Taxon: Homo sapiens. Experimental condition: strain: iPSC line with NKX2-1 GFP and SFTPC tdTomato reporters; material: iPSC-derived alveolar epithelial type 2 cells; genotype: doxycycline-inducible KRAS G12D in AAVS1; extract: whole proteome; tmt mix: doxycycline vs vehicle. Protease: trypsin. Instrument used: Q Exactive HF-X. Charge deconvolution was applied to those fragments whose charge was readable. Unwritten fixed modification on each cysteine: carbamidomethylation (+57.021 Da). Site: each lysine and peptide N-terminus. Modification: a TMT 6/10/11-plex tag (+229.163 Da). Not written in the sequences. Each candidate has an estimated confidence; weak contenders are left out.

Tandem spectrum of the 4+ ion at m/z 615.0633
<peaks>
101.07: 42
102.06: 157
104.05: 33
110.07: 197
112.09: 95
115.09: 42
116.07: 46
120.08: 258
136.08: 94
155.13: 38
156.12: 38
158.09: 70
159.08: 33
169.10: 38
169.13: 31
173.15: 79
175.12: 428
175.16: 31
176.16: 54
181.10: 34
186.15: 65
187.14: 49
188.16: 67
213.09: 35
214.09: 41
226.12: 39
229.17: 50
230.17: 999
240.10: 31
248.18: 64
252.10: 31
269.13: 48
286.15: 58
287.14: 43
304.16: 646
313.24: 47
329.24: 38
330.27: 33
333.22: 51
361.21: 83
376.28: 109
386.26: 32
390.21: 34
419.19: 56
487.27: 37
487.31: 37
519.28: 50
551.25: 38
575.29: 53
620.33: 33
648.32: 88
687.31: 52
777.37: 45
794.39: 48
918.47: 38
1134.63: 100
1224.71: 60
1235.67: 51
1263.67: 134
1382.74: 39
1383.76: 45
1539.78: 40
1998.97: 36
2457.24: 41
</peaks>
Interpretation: MTGEEKEFETIERDER
Estimated confidence: 0.99
Mass error: -0.7 ppm
Share of listed intensity explained: 67%
Cleavages seen: 11 of 15
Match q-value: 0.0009
Protein's organism: Homo sapiens
Residues the ladder does not order: T2-G3, F8-E9, T10-E12
Explained peaks: 102.06 [immonium E] | 104.05 [immonium M] | 112.09 [immonium R-NH3] | 120.08 [immonium F] | 158.09 [y1-NH3+] | 159.08 [internal TG] | 175.12 [y1+] | 230.17 [tag ion] | 286.15 [y2-H2O+] | 287.14 [y2-NH3+] | 304.16 [y2+] | 333.22 [a1+] | 361.21 [b1+] | 419.19 [y3+] | 487.31 [internal EK] | 519.28 [b3+] | 575.29 [y4+] | 620.33 [a4+] | 648.32 [b4+] | 687.31 [y5-NH3+] | 777.37 [b5+] | 918.47 [y7+] | 1134.63 [b6+] | 1235.67 [a7+] | 1263.67 [b7+] | 1539.78 [b9+] | 2457.24 [p+]